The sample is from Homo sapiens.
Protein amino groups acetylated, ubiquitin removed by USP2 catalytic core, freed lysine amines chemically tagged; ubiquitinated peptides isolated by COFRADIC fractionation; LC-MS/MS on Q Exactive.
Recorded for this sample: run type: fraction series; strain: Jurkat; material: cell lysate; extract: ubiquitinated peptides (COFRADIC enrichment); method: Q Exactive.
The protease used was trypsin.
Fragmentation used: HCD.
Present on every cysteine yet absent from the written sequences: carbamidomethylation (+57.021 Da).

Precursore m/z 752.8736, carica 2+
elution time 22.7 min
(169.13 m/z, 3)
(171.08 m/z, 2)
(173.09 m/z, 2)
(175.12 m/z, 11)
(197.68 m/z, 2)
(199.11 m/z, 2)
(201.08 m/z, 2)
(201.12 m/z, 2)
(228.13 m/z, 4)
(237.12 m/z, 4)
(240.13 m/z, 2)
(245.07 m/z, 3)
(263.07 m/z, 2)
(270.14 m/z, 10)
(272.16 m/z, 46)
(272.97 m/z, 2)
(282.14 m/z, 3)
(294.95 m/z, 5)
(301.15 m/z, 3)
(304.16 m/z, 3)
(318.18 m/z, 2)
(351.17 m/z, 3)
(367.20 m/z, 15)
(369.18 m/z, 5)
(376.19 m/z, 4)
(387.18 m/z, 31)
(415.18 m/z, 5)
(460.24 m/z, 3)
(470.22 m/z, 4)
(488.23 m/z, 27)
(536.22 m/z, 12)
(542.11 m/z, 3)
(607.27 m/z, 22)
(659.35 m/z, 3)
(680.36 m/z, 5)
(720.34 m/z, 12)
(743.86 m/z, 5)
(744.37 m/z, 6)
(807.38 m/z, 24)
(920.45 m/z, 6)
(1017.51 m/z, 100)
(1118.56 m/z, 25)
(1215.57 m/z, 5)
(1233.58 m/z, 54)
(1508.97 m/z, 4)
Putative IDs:
* (ac)-TKDTPLSLACSGGR, 0.95
Elemental formula: C61H105N19O23S
Explained intensity: 81%
Precursor neutral mass: 1503.733 Da
Marked peaks: 1017.51: y10; 1233.58: y12; 272.16: b2; 387.18: b3; 488.23: b4; 1118.56: y11; 807.38: y8; 607.27: y6; 536.22: y5; 720.34: y7; 175.12: y1; 920.45: y9; 369.18: b3-18; 743.86: prec-18(2+); 1215.57: y12-18; 680.36: b6-18; 376.19: y4; 470.22: b4-18; 201.12: internal LS; 199.11: internal TP